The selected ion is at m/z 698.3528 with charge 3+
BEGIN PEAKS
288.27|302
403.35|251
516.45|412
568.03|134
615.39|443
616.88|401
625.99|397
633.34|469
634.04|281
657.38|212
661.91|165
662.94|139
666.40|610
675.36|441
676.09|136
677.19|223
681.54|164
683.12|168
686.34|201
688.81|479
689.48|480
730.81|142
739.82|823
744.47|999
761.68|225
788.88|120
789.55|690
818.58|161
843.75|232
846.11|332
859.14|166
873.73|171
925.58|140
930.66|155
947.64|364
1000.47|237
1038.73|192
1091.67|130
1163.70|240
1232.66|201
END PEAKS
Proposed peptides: {"[+57.0215]-AAEELEKDGYSVEVIDLR": 0.25, "AAEE[+57.0215]LEKDGYSVEVIDLR": 0.05, "AAE[+57.0215]ELEKDGYSVEVIDLR": 0.05, "another sequence or form": 0.65}
Same sequence; the site is what is uncertain.
Peak annotations (top candidate):
744.47 → y6
739.82 → b13++
789.55 → b14++
666.40 → b12-H2O++
633.34 → y11++
615.39 → y5
675.36 → b12++
516.45 → y4
616.88 → b11-H2O++
625.99 → b11++
947.64 → y16++
846.11 → b15++
288.27 → y2
403.35 → y3
1163.70 → b10
1000.47 → b9
843.75 → y7
1232.66 → b11-H2O
818.58 → y14++
930.66 → y8
925.58 → b8-H2O

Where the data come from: Organism of origin: Staphylococcus aureus subsp. aureus str. Newman. Experimental condition: strain: Newman; material: cells; medium: chemically defined medium without methionine; treatment: methionine addition after methionine deprivation; dose: 10 mM methionine; time: 60 min after methionine addition; method: Orbitrap Elite, label-free. Peptides were produced with trypsin as the protease. These are CID spectra. Fragment m/z values are accurate only to about 0.5.